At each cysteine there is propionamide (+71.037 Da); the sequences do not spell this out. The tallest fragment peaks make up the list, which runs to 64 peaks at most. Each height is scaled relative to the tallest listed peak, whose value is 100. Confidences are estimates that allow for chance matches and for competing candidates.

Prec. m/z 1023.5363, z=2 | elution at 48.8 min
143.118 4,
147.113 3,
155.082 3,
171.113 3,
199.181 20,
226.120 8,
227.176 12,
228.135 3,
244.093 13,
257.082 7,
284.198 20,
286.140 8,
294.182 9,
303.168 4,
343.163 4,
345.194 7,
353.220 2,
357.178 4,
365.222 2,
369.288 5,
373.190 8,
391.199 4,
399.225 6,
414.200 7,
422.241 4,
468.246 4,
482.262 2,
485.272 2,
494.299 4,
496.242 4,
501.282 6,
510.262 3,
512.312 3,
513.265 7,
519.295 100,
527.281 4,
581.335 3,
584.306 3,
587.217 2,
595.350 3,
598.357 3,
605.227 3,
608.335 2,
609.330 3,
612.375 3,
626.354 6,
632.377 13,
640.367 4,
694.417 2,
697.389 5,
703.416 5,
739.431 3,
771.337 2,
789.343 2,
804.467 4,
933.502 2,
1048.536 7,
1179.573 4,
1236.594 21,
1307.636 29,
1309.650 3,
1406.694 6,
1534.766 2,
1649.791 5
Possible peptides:
* IIGLDQVAGMS[Formyl]ETALPGAFK: very likely, 90%
Molecular formula: C91H148N22O29S; Error: +3.8 ppm; Intensity explained: 77%; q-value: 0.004; Source protein: Myosin-9 (MYH9, P35579); Protein positions: 618-637; Species: Homo sapiens; Neutral mass: 2045.058 Da; Order taken from the database: none
Peak labels: 143.118 -> IG-CO internal, 147.113 -> y1, 155.082 -> PG internal, 171.113 -> IG internal, 199.181 -> a2, 226.120 -> PGA internal, 227.176 -> b2, 228.135 -> QV internal, 244.093 -> DQ internal, 284.198 -> b3, 286.140 -> GLD internal, 294.182 -> y2, 343.163 -> DQV internal, 357.178 -> LDQ internal, 365.222 -> y3, 373.190 -> PGAF internal, 399.225 -> IGLD internal, 414.200 -> GLDQ internal, 422.241 -> y4, 494.299 -> b5-H2O, 512.312 -> b5, 519.295 -> y5, 612.375 -> a6, 632.377 -> y6, 640.367 -> b6, 703.416 -> y7, 739.431 -> b7, 804.467 -> y8, 933.502 -> y9, 1048.536 -> y10, 1179.573 -> y11, 1236.594 -> y12, 1307.636 -> y13, 1406.694 -> y14, 1534.766 -> y15, 1649.791 -> y16

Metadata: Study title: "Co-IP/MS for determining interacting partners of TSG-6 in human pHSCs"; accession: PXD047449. Species: Homo sapiens. Experimental condition: material: primary hepatic stellate cells; treatment: vehicle (PBS); time: 2 h; extract: anti-His tag co-immunoprecipitation. Proteolysis: trypsin. For these measurements the instrument was Orbitrap Fusion and fragmentation was done by HCD.